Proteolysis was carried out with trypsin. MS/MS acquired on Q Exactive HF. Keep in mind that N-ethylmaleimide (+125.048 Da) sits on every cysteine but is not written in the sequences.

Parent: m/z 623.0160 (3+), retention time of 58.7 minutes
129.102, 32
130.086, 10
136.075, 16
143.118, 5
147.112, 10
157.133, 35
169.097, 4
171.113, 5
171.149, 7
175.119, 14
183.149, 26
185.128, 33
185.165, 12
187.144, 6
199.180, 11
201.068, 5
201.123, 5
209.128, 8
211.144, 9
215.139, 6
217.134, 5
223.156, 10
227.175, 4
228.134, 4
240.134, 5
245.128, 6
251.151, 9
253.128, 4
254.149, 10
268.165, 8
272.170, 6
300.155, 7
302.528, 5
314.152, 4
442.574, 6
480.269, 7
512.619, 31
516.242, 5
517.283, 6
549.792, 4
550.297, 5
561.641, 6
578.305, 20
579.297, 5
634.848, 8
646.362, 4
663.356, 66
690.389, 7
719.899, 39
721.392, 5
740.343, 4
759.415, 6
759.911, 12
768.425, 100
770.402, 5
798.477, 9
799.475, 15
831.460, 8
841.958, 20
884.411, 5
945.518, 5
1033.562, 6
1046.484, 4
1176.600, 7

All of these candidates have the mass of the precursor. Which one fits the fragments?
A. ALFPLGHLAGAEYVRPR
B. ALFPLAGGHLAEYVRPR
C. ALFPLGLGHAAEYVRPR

The answer is C, ALFPLGLGHAAEYVRPR. Ion types: b and y; matched: 8 for A, 7 for B and 10 for C.

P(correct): 0.99
Peak assignments:
- Y immonium, 136.075
- internal LG-CO, 143.118
- a2+, 157.133
- internal LG, 171.113
- y1+, 175.119
- internal PL-CO, 183.149
- b2+, 185.128
- internal PL, 211.144
- internal FP-CO, 217.134
- internal GLG, 228.134
- internal FP, 245.128
- internal PLG, 268.165
- y2+, 272.170
- y14+++, 512.619
- y9++, 549.792
- y9++ M+1, 550.297
- y15+++, 561.641
- y10++, 578.305
- y11++, 634.848
- y12++, 663.356
- y13++, 719.899
- y14-H2O++, 759.415
- y14-NH3++, 759.911
- y14++, 768.425
- y15++, 841.958